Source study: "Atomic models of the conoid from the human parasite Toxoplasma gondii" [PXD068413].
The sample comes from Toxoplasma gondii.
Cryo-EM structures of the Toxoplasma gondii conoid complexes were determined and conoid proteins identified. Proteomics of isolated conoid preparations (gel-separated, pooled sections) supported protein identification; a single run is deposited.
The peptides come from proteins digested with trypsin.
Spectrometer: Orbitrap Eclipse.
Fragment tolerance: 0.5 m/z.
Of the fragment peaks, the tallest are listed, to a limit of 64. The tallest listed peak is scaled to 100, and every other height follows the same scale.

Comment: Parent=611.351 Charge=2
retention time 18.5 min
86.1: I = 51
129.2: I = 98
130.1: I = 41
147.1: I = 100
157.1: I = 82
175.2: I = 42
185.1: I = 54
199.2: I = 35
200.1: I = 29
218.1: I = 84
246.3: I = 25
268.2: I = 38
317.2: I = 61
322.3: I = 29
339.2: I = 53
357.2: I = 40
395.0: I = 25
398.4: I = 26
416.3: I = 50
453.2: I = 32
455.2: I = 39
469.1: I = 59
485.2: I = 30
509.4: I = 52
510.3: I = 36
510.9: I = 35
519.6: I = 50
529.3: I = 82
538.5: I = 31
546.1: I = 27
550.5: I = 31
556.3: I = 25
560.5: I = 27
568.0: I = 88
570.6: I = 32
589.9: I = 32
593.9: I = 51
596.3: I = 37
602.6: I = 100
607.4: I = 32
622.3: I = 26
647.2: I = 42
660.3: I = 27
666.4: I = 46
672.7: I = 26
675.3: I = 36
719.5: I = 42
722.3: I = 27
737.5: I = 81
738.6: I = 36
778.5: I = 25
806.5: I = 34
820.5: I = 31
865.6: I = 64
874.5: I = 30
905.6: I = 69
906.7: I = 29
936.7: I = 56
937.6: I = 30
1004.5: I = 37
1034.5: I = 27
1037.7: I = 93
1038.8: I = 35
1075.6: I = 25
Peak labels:
- Imm-L/I, 86.1
- y1-H2O, 129.2
- y1, 147.1
- a2, 157.1
- b2, 185.1
- y2, 218.1
- b3-H2O, 268.2
- y3, 317.2
- b4-H2O, 339.2
- b4, 357.2
- y4-H2O, 398.4
- y4, 416.3
- y9^2+, 469.1
- b5, 485.2
- y10^2+, 519.6
- y5, 529.3
- b6, 556.3
- y11^2+, 568.0
- p-H2O^2+, 602.6
- y6, 666.4
- y7, 737.5
- y7 M+1, 738.6
- a8, 778.5
- b8, 806.5
- y8, 865.6
- b9, 905.6
- b9 M+1, 906.7
- y9, 936.7
- y9 M+1, 937.6
- b10, 1004.5
- y10, 1037.7
- y10 M+1, 1038.8
- b11, 1075.6
Potential peptides:
1) SPTAQAHLVVAK [almost certain, 99%]
Mods: none
Matched intensity: 64%
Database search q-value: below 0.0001
Stretches of unproven order: none